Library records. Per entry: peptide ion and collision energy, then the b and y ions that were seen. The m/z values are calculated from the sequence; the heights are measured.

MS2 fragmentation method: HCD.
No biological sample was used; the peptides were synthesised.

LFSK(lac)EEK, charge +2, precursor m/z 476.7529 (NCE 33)
839.415|54 <y6>
692.346|100 <y5>
605.314|11 <y4>
420.211|5 <y6 2+>
405.198|12 <y3>
348.192|2 <b3>
276.155|12 <y2>
261.160|12 <b2>
147.113|14 <y1>

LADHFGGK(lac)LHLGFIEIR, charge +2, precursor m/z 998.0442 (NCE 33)
1707.885|5 <b15>
1695.933|3 <y14>
1578.843|3 <b14>
1558.874|49 <y13>
1465.759|5 <b13>
1411.806|100 <y12>
1354.784|21 <y11>
1297.763|10 <y10>
1261.669|7 <b11>
1148.585|15 <b10>
1097.647|32 <y9>
1011.526|14 <b9>
984.562|46 <y8>
941.502|8 <y16 2+>
905.984|13 <y15 2+>
898.442|24 <b8>
854.446|4 <b15 2+>
848.470|42 <y14 2+>
847.504|31 <y7>
779.941|15 <y13 2+>
734.420|37 <y6>
733.383|3 <b13 2+>
706.406|5 <y12 2+>
698.326|5 <b7>
677.896|2 <y11 2+>
677.398|5 <y5>
659.849|2 <b12 2+>
641.304|6 <b6>
584.283|24 <b5>
530.330|7 <y4>
437.214|28 <b4>
417.246|10 <y3>
300.155|3 <b3>
288.203|33 <y2>
185.128|1 <b2>
175.119|19 <y1>

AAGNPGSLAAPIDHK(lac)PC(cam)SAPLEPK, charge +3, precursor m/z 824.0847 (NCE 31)
1136.076|53 <y21 2+>
1030.528|12 <y19 2+>
725.853|27 <y12 2+>
583.345|14 <y5>
555.252|26 <b7>
411.199|32 <b5>
373.208|5 <y3>
314.146|29 <b4>
244.166|65 <y2>
200.103|25 <b3>
147.113|100 <y1>
143.081|26 <b2>

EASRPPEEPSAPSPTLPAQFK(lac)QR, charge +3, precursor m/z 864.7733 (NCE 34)
1646.802|2 <b16>
1533.718|2 <b15>
1441.780|11 <y12>
1344.727|5 <y11>
1335.618|11 <b13>
1257.695|18 <y10>
1248.585|1 <b12>
1196.616|1 <y21 2+>
1160.642|6 <y9>
1151.533|35 <b11>
1080.496|6 <b10>
1059.595|8 <y8>
1045.513|1 <b20 2+>
993.464|1 <b9>
946.510|100 <y7>
896.411|16 <b8>
849.458|8 <y6>
823.905|2 <b16 2+>
778.421|6 <y5>
767.368|5 <b7>
767.363|5 <b15 2+>
721.394|2 <y12 2+>
672.867|1 <y11 2+>
668.312|1 <b13 2+>
650.362|7 <y4>
629.351|6 <y10 2+>
624.796|1 <b12 2+>
576.270|1 <b11 2+>
540.751|1 <b10 2+>
530.301|2 <y8 2+>
503.294|3 <y3>
497.235|1 <b9 2+>
473.759|12 <y7 2+>
444.220|8 <b4>
384.188|1 <b7 2+>
303.178|2 <y2>
201.087|1 <b2>
175.119|5 <y1>

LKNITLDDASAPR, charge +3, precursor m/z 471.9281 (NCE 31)
913.499|6 <b8>
844.416|8 <y8>
798.472|6 <b7>
731.332|12 <y7>
683.445|1 <b6>
616.305|26 <y6>
570.361|13 <b5>
501.278|52 <y5>
469.313|8 <b4>
430.241|72 <y4>
399.740|7 <b7 2+>
366.170|6 <y7 2+>
356.229|10 <b3>
343.209|37 <y3>
342.226|1 <b6 2+>
308.656|1 <y6 2+>
272.172|42 <y2>
242.186|7 <b2>
175.119|100 <y1>
172.108|11 <y3 2+>
136.589|6 <y2 2+>